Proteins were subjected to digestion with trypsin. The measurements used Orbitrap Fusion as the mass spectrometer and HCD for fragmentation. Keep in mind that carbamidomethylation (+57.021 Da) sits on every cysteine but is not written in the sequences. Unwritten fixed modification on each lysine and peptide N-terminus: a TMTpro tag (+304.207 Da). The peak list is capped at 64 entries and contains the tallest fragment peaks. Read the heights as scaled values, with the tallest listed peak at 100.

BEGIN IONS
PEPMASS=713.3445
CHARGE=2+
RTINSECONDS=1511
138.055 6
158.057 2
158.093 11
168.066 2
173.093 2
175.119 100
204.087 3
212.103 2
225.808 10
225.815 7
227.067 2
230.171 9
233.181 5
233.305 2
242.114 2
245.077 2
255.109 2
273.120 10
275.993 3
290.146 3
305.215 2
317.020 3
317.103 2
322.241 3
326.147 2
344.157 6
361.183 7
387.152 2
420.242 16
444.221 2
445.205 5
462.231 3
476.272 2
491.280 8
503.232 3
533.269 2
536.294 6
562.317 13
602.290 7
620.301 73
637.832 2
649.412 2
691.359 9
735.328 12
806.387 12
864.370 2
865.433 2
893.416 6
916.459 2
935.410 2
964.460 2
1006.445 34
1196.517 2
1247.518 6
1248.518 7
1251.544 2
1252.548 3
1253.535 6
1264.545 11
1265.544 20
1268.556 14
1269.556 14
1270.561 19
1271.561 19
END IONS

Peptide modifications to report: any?
Negative.

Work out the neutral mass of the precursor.
Computed: 1424.674 Da. Method: (m/z − 1.00728) × 2.

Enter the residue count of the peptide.
11 residues.

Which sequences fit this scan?
* DAAEDSATADR - confident

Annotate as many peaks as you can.
y1-NH3	158.093
internal AT	173.093
y1	175.119
internal ED-H2O	227.067
internal ED	245.077
y2-NH3	273.120
y2	290.146
whole tag	305.215
y3-NH3	344.157
y3	361.183
internal AAED	387.152
b1	420.242
y4-H2O	444.221
y4-NH3	445.205
y4	462.231
b2	491.280
y5	533.269
b3	562.317
y6-H2O	602.290
y6	620.301
b4	691.359
y7	735.328
b5	806.387
y8	864.370
b6	893.416
y9	935.410
b7	964.460
y10	1006.445